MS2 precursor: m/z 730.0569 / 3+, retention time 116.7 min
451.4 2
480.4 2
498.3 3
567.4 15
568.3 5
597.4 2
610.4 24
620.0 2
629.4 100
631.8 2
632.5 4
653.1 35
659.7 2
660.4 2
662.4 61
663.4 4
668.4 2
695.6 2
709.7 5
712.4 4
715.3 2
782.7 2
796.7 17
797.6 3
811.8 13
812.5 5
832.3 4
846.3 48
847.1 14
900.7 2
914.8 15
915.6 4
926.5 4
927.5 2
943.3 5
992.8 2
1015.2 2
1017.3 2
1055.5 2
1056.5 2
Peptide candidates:
#1 (+304.21)-FDFPDELRPAVVHGVW - 99%
Formula: C98[13C]7H151N23[15N]2O26
Theoretical neutral mass: 2187.1438 Da
Error: +2.3 ppm
Bond coverage: 8 of 15
From protein: Myelin-associated glycoprotein (Mag, P07722)
Location: 44-59
Protein's organism: Rattus norvegicus
Neutral mass: 2187.149 Da
Peptide ends: one end was not made by the enzyme
Stretches of unproven order: F1-D2, F3-D5, L7-V11
Interpreted peaks:
mz,ion
629.4,b14+++
662.4,b15+++
846.3,b12++
610.4,b13+++
796.7,b11++
567.4,b2+ or y10++
914.8,b13++
811.8,y14++
926.5,b5+
498.3,y4+
1055.5,b6+
631.8,y11++
927.5,b5+ M+1
597.4,y5+
1056.5,b6+ M+1

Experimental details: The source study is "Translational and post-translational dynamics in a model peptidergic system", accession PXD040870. Species of origin: Rattus norvegicus. Conditions of this sample: strain: Sprague Dawley; material: supraoptic nucleus (neuronal cell bodies); group: treatments mixed within TMT plex: control and 48 h water deprivation; fraction: 12. Proteolysis: trypsin. Acquisition details: instrument Orbitrap Fusion Lumos, fragmentation CID. The fragment scans are low resolution (about ±0.5 m/z).